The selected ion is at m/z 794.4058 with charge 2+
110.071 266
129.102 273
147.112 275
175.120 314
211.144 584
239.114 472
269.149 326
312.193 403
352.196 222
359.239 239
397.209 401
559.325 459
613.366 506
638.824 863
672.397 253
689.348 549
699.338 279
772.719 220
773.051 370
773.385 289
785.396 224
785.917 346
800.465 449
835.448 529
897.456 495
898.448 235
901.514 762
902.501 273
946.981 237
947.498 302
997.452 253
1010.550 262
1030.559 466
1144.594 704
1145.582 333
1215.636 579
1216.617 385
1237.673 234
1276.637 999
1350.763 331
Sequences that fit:
- VSGEANETQIAEALR	99%
Molecular formula: C65H110N20O26
Monoisotopic mass: 1586.7900 Da
Error: +4.4 ppm
Cleavages seen: 9 of 14
Stretches of unproven order: V1-E4, A11-E12, A13-L14
Ions assigned: 175.120 -> y1; 359.239 -> y3; 559.325 -> y5; 672.397 -> y6; 785.396 -> precursor-H2O^2+; 800.465 -> y7; 901.514 -> y8; 1030.559 -> y9; 1144.594 -> y10; 1215.636 -> y11

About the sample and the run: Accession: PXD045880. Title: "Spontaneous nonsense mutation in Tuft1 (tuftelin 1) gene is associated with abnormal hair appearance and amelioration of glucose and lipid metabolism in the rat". The origin of the sample is Rattus norvegicus. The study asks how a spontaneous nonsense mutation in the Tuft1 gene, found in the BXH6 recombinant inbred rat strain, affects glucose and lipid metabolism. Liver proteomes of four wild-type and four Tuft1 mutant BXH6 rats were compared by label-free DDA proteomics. Recorded for this sample: strain: BXH6 recombinant inbred; material: liver; genotype: Tuft1 nonsense mutant. The protease here was trypsin. Fragmentation by HCD; spectra measured on Orbitrap Exploris 480.